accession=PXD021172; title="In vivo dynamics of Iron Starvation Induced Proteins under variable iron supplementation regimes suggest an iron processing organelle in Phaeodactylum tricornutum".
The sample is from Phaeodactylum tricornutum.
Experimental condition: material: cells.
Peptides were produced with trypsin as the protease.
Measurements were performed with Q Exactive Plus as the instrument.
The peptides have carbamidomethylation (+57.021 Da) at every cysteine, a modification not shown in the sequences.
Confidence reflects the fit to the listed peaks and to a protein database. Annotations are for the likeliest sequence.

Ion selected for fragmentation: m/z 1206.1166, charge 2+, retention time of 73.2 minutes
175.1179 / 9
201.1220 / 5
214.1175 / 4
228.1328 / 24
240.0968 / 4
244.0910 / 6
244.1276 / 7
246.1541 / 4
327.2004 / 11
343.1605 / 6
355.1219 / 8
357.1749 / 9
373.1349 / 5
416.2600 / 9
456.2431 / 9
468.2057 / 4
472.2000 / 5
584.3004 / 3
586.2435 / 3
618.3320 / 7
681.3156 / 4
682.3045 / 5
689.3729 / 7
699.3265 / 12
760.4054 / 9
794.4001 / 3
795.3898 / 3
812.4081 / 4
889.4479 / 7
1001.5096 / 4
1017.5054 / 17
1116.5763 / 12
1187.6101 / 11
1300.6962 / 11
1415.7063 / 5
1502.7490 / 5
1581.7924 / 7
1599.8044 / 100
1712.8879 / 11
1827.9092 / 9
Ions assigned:
y1	175.1179
y2	246.1541
y4	416.2600
y5	618.3320
y6	689.3729
y7	760.4054
y8	889.4479
y9	1017.5054
y10	1116.5763
y11	1187.6101
y12	1300.6962
y14	1502.7490
y15	1599.8044
y16	1712.8879
y17	1827.9092
b2	228.1328
b3	327.2004
b4	456.2431
b5	584.3004
b6	699.3265
b7	812.4081
y15-18	1581.7924
b6-18	681.3156
b6-17	682.3045
b7-18	794.4001
b7-17	795.3898
int. NV	214.1175
int. QD	244.0910
int. NVE	343.1605
int. EQD-18	355.1219
int. VEQ	357.1749
int. EQD	373.1349
int. VEQD	472.2000
Ranking:
1) INVEQDLPSDLAVQEAAW[Oxidation]GLAR (good, 90%)
PTMs: oxidation on W18
Chemical formula: C105H167N29O36
Calculated mass: 2410.2129 Da
Matched intensity: 92%
Bonds covered: 18 of 21
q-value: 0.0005
From protein: Fructose-bisphosphate aldolase (PTTT1_LOCUS32961, A0A8J9TRB0)
Position in protein: 96-117
Residues whose order the peaks leave open: I1-N2, S9-D10, G19-L20